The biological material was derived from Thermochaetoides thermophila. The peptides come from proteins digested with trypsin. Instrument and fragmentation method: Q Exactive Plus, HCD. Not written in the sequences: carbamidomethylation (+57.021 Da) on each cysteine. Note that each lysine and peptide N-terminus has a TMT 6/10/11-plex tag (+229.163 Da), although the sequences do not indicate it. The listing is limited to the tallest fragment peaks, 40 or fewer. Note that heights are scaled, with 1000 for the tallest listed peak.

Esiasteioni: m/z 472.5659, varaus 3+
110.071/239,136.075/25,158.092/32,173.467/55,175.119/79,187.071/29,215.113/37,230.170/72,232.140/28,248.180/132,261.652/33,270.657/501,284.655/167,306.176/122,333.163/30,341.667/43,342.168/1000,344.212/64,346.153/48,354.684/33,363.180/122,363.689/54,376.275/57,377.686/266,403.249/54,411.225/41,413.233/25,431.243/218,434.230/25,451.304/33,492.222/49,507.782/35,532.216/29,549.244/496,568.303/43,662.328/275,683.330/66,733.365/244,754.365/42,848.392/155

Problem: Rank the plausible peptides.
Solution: NSHDALGEMGR
P(correct): 0.99

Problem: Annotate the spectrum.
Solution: 110.071 -> imm H; 158.092 -> y1-NH3; 175.119 -> y1; 187.071 -> int(DA); 215.113 -> y2-NH3; 230.170 -> cleaved tag; 232.140 -> y2; 284.655 -> b3^2+; 333.163 -> b4-H2O^2+; 342.168 -> b4^2+; 344.212 -> b1; 346.153 -> y3-NH3; 363.180 -> y3; 377.686 -> b5^2+; 403.249 -> a2; 413.233 -> b2-H2O; 431.243 -> b2; 434.230 -> b6^2+; 492.222 -> y4; 532.216 -> y5-NH3; 549.244 -> y5; 568.303 -> b3; 662.328 -> y6; 683.330 -> b4; 733.365 -> y7; 754.365 -> b5; 848.392 -> y8

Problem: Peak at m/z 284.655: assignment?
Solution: The ion at m/z 284.655 is b3^2+, corresponding to the first 3 residues (NSH), charge 2+.

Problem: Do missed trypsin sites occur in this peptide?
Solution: Zero missed sites.

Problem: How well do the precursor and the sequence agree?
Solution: Calculated m/z 472.5681 implies an error of -4.7 ppm.

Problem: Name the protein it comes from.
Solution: General alpha-glucoside permease (CTHT_0059690, G0SEU0, Chaetomium thermophilum), residues 297 to 307.